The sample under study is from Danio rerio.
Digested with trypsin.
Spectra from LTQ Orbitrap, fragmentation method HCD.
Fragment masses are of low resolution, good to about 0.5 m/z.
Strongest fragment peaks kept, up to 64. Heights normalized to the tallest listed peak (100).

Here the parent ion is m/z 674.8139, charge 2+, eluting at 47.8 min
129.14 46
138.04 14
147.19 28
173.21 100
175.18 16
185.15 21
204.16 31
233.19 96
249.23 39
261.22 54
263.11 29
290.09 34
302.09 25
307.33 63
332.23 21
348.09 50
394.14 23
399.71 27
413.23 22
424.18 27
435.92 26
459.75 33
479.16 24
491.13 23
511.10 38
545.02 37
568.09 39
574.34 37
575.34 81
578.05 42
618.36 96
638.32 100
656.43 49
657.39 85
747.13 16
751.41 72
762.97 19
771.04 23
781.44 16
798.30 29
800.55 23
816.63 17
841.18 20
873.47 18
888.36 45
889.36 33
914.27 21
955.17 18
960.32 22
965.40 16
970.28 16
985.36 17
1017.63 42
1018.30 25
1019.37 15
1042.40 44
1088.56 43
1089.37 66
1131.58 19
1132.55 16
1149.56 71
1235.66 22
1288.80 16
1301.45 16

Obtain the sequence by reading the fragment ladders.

Neutral mass 1347.613 Da (precursor m/z 674.8139, 2+).

In the y series, reading runs from the C-terminus and begins at water plus a proton (19.018):
y1 147.19: +128.17 = K/Q
y2 307.33: +160.14 = C(+57.02)
y 638.32: +330.99 = a gap, not read here
y 751.41: +113.09 = L/I
y 888.36: +136.95 = H
y 1017.63: +129.27 = E
y 1088.56: +70.93 = A
y 1235.66: +147.10 = F
Taking the last y ion from MH+ leaves 112.96 = L/I

Series: b; read from: N-terminus; start: a proton (1.007):
b2 261.22: +260.21 = a gap that may be E + M, or F + L/I, or L/I + M(+15.99), or P + Y (this step gives no order)
b3 332.23: +71.01 = A
b 798.30: +466.07 = a gap, not read here
b 1042.40: +244.10 = a gap that may be D + E, or F + P, or L/I + M, or M(+15.99) + P (this step gives no order)
Step from the last b ion to MH+ less water: 288.21 = a gap that may be C(+57.02) + K/Q (this step gives no order)

Joining the ladders at b 798.30 and y 638.32: 86.99 = S

So far the sequence reads LFAEHLS[244.10 Da]C(cam)(K/Q), with masses in place of the unread parts. Mass does not tell L from I, so L stands for either.

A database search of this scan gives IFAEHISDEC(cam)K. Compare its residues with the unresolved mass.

244.10 = DE (calculated 244.070)
Whole peptide: calculated 1347.613 Da, measured 1347.613.

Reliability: 99%
Annotation: 147.19 = y1 | 307.33 = y2 | 638.32 = y5 | 751.41 = y6 | 888.36 = y7 | 1017.63 = y8 | 1088.56 = y9 | 545.02 = y9++ | 1235.66 = y10 | 618.36 = y10++ | 261.22 = b2 | 332.23 = b3 | 798.30 = b7 | 1042.40 = b9 | 129.14 = y1-H2O | 233.19 = a2 | 435.92 = y7-H2O++ or y3